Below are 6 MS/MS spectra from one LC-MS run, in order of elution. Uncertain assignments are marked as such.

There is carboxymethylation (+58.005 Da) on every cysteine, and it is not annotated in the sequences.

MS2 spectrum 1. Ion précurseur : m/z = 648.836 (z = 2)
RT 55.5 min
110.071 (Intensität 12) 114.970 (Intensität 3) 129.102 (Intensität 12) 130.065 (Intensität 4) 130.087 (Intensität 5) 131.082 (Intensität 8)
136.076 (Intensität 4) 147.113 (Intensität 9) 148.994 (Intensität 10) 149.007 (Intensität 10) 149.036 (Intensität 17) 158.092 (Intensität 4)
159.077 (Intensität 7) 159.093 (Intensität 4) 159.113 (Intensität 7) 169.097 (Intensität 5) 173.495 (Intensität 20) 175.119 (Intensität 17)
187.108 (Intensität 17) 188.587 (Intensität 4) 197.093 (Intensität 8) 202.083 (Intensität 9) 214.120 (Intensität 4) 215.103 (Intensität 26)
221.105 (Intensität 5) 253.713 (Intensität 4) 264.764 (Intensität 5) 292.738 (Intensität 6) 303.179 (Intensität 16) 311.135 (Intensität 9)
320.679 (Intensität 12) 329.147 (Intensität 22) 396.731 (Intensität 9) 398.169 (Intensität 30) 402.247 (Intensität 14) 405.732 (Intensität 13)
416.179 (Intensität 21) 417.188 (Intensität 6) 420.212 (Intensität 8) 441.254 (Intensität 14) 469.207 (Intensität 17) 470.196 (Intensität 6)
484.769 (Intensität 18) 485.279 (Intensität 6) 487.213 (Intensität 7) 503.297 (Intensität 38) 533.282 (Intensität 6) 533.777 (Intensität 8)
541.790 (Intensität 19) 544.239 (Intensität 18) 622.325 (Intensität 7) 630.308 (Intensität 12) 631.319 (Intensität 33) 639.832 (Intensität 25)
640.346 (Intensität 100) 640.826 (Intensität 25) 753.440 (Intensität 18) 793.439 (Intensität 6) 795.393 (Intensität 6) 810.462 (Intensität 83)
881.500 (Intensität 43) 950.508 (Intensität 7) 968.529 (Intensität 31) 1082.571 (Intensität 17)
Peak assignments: 110.071 = immonium H, 131.082 = int(SA-CO), 158.092 = y1-NH3, 159.077 = int(SA), 175.119 = y1, 187.108 = a2, 197.093 = b2-H2O, 202.083 = int(NS), 214.120 = int(VN), 215.103 = b2, 303.179 = y2, 311.135 = b3-H2O, 329.147 = b3, 396.731 = y7-H2O^2, 398.169 = b4-H2O, 402.247 = y3, 405.732 = y7^2, 416.179 = b4, 441.254 = y8^2, 469.207 = b5-H2O, 470.196 = b5-NH3, 484.769 = y9^2, 485.279 = y4-H2O, 487.213 = b5, 503.297 = y4, 533.282 = y10-NH3^2, 541.790 = y10^2, 544.239 = b6, 639.832 = precursor-H2O^2, 640.346 = y5, 753.440 = y6, 793.439 = y7-NH3, 810.462 = y7, 881.500 = y8, 950.508 = y9-H2O, 968.529 = y9, 1082.571 = y10
ID: [Formyl]-SVNSAGLHTVQR (85%)
Theoretical neutral mass: 1295.6582 Da
Bonds covered: 10 of 11
Species: Homo sapiens
Residues the ladder does not order: S1-V2

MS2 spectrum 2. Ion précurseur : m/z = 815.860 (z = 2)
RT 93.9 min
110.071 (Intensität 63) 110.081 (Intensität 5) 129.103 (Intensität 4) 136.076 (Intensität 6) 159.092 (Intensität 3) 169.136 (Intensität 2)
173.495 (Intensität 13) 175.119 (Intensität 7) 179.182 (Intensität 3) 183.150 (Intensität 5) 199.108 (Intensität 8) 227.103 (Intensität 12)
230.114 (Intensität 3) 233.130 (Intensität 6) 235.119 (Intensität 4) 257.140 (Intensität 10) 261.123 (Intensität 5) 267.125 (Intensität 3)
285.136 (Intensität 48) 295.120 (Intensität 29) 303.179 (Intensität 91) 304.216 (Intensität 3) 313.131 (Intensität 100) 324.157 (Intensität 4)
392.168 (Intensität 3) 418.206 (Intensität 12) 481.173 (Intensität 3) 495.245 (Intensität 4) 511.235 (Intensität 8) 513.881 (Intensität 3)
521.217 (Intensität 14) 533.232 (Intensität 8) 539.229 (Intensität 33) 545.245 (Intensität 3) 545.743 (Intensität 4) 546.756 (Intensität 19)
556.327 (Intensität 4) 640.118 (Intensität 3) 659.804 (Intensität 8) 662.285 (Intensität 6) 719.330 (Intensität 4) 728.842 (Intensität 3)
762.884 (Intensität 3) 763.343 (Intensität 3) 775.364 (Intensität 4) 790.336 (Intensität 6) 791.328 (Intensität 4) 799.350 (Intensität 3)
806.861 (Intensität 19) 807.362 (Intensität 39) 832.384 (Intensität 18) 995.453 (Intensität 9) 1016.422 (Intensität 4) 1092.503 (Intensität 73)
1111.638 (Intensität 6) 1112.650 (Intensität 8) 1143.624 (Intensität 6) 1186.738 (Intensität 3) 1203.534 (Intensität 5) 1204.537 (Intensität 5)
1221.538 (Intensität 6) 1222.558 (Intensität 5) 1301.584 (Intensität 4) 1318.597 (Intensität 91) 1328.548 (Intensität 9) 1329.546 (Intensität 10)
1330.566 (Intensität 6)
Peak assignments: 110.071 = immonium H, 136.076 = immonium Y, 175.119 = y1, 199.108 = int(PE-CO), 227.103 = int(PE), 233.130 = int(PY-CO), 235.119 = int(HP), 261.123 = int(PY), 285.136 = a2, 295.120 = b2-H2O, 303.179 = y2, 313.131 = b2, 324.157 = int(PEP), 392.168 = b3-H2O, 418.206 = y3, 511.235 = a4, 521.217 = b4-H2O, 533.232 = y4, 539.229 = b4, 546.756 = y9^2, 659.804 = y11^2, 662.285 = y5, 719.330 = y12-H2O^2, 775.364 = y6, 799.350 = b6, 806.861 = precursor-H2O^2, 807.362 = precursor-NH3^2, 832.384 = y7, 995.453 = y8, 1092.503 = y9, 1203.534 = y10-H2O, 1204.537 = y10-NH3, 1221.538 = y10, 1301.584 = y11-NH3, 1318.597 = y11, 1328.548 = b11, 1329.546 = b11 isotope
ID: [Formyl]-FHPEPYGLEDDQR (70%)

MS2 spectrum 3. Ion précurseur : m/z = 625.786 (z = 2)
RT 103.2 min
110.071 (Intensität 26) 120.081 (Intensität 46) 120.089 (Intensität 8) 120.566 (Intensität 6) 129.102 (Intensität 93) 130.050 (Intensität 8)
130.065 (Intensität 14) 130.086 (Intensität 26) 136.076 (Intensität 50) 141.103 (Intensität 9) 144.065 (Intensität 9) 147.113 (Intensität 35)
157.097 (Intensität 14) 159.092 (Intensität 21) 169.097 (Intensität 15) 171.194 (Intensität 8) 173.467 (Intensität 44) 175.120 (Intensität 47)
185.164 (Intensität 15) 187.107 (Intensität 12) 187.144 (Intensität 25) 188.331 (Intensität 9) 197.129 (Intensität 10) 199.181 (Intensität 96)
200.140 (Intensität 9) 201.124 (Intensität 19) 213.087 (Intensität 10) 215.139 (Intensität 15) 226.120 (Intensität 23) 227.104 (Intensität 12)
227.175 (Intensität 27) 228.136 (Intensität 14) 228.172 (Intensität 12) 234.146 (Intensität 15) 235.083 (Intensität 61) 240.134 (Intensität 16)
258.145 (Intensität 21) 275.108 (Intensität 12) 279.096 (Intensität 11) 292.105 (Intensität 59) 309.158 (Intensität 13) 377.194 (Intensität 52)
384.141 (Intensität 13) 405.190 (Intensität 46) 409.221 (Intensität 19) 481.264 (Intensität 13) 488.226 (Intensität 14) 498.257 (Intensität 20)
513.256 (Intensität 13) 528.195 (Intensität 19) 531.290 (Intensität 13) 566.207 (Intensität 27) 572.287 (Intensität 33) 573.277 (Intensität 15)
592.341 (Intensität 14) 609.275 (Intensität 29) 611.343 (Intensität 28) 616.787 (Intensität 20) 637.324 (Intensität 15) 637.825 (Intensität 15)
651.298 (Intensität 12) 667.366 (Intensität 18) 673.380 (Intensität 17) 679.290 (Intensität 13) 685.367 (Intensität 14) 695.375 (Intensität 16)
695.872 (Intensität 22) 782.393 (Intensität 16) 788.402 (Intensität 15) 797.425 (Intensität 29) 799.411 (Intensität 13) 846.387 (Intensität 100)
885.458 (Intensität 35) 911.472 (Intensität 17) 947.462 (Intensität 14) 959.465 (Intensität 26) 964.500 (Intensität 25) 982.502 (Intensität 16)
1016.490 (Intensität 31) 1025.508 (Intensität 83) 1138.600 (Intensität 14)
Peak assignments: 110.071 = immonium H, 120.081 = immonium F, 136.076 = immonium Y, 175.120 = y1, 235.083 = b2, 292.105 = b3, 377.194 = a4, 405.190 = b4, 409.221 = y3, 566.207 = b5, 572.287 = y4, 616.787 = precursor-H2O^2, 651.298 = a6, 667.366 = y5-H2O, 679.290 = b6, 685.367 = y5, 846.387 = y6, 959.465 = y7, 1016.490 = y8
ID: HN[Ammonia-loss]GICIYFSR (75%)

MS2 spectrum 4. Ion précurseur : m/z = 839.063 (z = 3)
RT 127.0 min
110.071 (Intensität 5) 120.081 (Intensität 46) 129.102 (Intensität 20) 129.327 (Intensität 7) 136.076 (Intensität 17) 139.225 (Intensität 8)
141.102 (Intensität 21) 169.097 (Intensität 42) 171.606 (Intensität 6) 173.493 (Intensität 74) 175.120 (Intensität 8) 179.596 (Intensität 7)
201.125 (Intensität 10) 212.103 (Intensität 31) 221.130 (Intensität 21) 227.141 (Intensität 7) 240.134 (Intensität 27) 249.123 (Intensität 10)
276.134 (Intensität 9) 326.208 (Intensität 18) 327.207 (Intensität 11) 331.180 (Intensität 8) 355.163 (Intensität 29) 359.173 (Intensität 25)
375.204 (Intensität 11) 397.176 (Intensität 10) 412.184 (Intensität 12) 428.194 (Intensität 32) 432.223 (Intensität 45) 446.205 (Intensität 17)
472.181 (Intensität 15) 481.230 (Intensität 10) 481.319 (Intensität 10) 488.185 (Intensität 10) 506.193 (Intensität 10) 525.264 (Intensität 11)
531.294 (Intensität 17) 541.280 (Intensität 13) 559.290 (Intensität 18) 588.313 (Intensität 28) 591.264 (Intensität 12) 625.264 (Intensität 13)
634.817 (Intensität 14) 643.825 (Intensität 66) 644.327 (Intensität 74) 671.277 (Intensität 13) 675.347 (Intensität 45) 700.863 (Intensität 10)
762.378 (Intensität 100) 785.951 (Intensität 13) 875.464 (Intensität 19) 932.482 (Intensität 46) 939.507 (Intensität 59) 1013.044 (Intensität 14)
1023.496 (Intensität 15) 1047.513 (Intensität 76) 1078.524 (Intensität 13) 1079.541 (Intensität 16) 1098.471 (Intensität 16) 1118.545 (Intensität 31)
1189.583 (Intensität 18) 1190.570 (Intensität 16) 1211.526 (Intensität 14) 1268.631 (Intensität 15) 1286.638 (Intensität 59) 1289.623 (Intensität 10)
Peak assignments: 120.081 = immonium F, 129.102 = y1-H2O, 136.076 = immonium Y, 141.102 = int(PA-CO), 169.097 = int(PA), 201.125 = int(SL), 212.103 = int(PN), 240.134 = int(PAA), 355.163 = int(PAAN[Deamidated]), 359.173 = int(PNF), 375.204 = y5, 412.184 = int(PAAN[Deamidated]G), 432.223 = y6, 446.205 = int(PNFS), 531.294 = y7, 559.290 = int(PNFSL), 588.313 = y8, 634.817 = y16-H2O^2, 643.825 = y16^2, 644.327 = y16^2 isotope, 671.277 = b6, 675.347 = y9, 762.378 = y10, 875.464 = y11, 932.482 = y12, 1047.513 = y13, 1098.471 = b10-H2O, 1118.545 = y14, 1189.583 = y15, 1268.631 = y16-H2O, 1286.638 = y16
ID: ESGFSYPNFSLPAAN[Deamidated]GLSSGVGGGGGK (99%)
Theoretical neutral mass: 2514.1663 Da
Bonds covered: 13 of 26
Species: Homo sapiens
Residues the ladder does not order: E1-Y6, P7-L11, G23-K27

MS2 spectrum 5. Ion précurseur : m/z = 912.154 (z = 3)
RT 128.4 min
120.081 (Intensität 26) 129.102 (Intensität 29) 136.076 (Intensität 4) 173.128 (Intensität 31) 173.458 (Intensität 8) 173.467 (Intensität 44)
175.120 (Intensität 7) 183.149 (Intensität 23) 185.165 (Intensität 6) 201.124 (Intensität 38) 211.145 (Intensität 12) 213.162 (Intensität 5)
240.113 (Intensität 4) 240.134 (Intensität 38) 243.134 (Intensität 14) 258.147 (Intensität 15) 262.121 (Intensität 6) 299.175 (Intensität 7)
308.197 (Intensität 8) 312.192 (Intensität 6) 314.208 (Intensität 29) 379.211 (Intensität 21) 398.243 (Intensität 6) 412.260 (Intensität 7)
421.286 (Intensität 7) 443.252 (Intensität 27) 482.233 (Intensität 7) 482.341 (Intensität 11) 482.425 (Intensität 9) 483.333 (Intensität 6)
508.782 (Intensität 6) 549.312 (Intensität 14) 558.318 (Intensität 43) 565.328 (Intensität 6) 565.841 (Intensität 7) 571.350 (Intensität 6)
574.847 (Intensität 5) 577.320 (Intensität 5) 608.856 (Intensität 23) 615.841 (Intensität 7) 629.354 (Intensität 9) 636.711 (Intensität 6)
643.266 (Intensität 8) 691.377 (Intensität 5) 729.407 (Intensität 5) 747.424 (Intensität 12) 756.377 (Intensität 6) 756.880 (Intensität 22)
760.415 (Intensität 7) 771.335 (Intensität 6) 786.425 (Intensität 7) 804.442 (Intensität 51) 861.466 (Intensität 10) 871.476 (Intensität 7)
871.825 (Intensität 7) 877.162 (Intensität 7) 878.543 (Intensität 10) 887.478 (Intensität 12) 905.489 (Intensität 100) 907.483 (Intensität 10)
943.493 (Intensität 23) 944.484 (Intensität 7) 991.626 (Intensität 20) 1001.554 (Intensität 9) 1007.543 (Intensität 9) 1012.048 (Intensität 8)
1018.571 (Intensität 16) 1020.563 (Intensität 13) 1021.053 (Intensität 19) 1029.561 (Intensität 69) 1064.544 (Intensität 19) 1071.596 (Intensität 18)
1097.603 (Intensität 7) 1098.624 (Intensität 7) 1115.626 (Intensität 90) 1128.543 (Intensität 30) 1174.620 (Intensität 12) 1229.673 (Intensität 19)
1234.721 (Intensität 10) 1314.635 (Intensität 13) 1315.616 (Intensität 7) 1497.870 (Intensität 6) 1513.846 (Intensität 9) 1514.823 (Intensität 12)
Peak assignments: -
ID: unidentified

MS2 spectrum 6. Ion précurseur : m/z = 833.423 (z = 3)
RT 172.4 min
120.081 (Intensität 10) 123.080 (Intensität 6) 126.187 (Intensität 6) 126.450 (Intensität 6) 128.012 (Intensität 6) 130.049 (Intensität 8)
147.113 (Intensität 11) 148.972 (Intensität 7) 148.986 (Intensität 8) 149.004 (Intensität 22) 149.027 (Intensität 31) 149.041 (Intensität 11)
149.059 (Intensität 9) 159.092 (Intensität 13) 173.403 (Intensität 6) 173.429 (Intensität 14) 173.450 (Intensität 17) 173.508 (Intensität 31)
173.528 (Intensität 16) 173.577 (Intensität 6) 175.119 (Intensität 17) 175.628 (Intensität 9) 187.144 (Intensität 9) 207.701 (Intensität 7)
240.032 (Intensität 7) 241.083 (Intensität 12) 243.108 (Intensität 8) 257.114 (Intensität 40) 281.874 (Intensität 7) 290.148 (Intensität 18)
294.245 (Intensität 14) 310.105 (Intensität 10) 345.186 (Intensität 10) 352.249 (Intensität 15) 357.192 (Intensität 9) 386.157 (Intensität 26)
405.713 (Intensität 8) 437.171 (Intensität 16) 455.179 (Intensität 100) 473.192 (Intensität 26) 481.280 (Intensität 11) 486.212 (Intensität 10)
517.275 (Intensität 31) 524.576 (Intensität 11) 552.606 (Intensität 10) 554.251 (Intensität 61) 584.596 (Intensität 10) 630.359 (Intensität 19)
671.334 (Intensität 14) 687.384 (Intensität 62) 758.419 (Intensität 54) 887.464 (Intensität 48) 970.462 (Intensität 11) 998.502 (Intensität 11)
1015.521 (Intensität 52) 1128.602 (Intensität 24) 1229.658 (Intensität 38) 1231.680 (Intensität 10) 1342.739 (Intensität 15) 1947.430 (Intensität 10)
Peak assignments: 159.092 = immonium W, 175.119 = y1, 243.108 = int(NQ), 257.114 = b2, 290.148 = y2, 357.192 = int(GWI), 386.157 = b3, 455.179 = b4-H2O, 473.192 = b4, 486.212 = int(NQGW), 517.275 = y4, 554.251 = b5-H2O, 630.359 = y5, 671.334 = b6, 687.384 = y6, 758.419 = y7, 887.464 = y8, 970.462 = b9, 998.502 = y9-NH3, 1015.521 = y9, 1128.602 = y10, 1229.658 = y11, 1342.739 = y12
ID: [Formyl]-VEESVVNQGWITLQEAGINLDR (90%)
Theoretical neutral mass: 2497.2449 Da
Bonds covered: 16 of 21
Species: Escherichia coli
Residues the ladder does not order: V1-E2, N7-G9, N19-L20

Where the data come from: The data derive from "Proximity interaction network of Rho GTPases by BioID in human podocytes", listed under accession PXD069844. Sample origin: Homo sapiens. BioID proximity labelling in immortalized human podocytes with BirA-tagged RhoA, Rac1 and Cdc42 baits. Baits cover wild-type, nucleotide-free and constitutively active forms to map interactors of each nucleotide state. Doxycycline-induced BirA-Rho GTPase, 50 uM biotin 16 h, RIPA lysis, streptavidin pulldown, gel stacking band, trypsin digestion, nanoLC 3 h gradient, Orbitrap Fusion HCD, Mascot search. Conditions of this sample: material: immortalized podocytes, streptavidin pulldown; treatment: BioID bait Rac1; genotype: nucleotide-free mutant. Digestion of the proteins employed trypsin. MS instrument: Orbitrap Fusion.